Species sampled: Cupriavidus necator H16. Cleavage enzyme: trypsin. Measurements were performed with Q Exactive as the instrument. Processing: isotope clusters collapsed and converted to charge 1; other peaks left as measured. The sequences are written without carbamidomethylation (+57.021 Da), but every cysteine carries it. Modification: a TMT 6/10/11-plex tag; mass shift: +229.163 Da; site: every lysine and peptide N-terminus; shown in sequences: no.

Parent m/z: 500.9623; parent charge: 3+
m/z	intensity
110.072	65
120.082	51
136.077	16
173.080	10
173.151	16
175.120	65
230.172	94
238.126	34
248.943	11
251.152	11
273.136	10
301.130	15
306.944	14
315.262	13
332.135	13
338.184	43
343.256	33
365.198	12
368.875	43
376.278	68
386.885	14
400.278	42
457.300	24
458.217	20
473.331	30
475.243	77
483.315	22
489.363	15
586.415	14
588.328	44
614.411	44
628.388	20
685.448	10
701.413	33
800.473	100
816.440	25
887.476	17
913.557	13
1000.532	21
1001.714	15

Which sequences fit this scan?
1. IGTIADLIHYR, 99%

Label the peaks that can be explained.
175.12 → y_1
338.18 → y_2
475.24 → y_3
238.13 → y_3++
588.33 → y_4
701.41 → y_5
816.44 → y_6
887.48 → y_7
386.89 → y_10+++
343.26 → b_1
400.28 → b_2
614.41 → b_4
685.45 → b_5
800.47 → b_6
913.56 → b_7
458.22 → y_3-NH3
483.32 → b_3-H2O
315.26 → a_1
473.33 → a_3
586.42 → a_4
251.15 → int. IH
273.14 → int. HY-CO
301.13 → int. HY
110.07 → imm H
136.08 → imm Y
230.17 → cleaved tag